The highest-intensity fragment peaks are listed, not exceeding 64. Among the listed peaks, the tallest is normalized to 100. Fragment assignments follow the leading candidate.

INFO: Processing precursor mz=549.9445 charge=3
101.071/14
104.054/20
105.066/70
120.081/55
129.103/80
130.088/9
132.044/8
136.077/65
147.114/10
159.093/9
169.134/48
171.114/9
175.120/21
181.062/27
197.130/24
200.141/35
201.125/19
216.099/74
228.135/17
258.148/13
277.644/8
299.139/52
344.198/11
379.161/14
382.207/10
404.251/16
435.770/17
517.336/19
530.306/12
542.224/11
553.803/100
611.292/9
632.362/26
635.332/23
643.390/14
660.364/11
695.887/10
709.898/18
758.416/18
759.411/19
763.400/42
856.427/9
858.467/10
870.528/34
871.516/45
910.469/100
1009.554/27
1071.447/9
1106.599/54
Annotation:
  101.07 immonium Q
  104.05 immonium M
  120.08 immonium F
  129.10 y1-H2O
  130.09 y1-NH3
  136.08 immonium Y
  147.11 y1
  169.13 int PV-CO
  197.13 int PV
  216.10 b2
  258.15 y2-H2O
  344.20 int PVF
  379.16 b3
  382.21 y6++
  404.25 y3
  517.34 y4
  542.22 b4
  553.80 y9++
  632.36 y5
  635.33 y10++
  763.40 y6
  910.47 y7
  1009.55 y8
  1106.60 y9
Candidate: SQYYPVFMDLKEK
Estimated probability: 99%
Could also be: none close
Mass error: +6.2 ppm
Share of listed intensity explained: 63%
Cleavages seen: 10 of 12
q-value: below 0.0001
Protein: precorrin-2 dehydrogenase (DEACI_2415, A0A8S0XXH9)
Position in protein: 2-14
Observed mass: 1646.812 Da
Order not shown by the fragments: S1-Q2, K11-E12

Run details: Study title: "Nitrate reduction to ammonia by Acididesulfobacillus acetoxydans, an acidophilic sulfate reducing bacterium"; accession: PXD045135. Taxon: Acididesulfobacillus acetoxydans. The protease here was trypsin. Instrument: Orbitrap Exploris 480; fragmentation: HCD.